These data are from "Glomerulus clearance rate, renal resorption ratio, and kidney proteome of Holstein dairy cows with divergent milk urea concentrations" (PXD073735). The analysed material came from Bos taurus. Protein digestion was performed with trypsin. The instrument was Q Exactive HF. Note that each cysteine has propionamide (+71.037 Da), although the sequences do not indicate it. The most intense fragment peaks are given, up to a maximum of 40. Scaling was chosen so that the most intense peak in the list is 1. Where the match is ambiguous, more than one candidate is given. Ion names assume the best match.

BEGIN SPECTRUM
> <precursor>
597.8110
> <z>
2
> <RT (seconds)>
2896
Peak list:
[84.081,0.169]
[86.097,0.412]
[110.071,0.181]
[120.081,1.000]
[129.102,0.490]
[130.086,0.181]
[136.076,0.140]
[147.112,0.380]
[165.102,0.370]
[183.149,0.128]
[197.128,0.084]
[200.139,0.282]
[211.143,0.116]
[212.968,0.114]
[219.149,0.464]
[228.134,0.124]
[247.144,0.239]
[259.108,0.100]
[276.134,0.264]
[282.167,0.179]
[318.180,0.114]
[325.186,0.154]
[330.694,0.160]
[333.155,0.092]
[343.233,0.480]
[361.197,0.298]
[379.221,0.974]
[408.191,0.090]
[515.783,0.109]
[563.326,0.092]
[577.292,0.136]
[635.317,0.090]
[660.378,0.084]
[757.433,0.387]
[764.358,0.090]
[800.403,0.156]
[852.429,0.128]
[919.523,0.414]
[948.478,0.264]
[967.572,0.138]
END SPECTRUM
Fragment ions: immonium K-NH3 at 84.081, immonium L/I at 86.097, immonium F at 120.081, y1-H2O at 129.102, y1-NH3 at 130.086, y1 at 147.112, a2 at 219.149, b2 at 247.144, b3 at 318.180, y3 at 408.191, y5 at 635.317, y6 at 764.358, y8 at 948.478
Best candidate: FVALENISCK (high, 99%)
PTMs: only the fixed ones
Formula: C53H87N13O16S
Calculated monoisotopic mass: 1193.6114 Da
Precursor error: -3.3 ppm
Matched intensity: 40%
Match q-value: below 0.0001
Source protein: NPL4 homolog, ubiquitin recognition factor (NPLOC4, F1N7U2)
Position in protein: 223-232
Neutral mass: 1193.607 Da
Residues whose order the peaks leave open: F1-V2, N6-I7, S8-C9
Apparently also in the isolation window: NLPLPPPPPPR (2+), giving b2 at 228.134, b3 at 325.186, y5 at 563.326, y6 at 660.378, y7 at 757.433, y9 at 967.572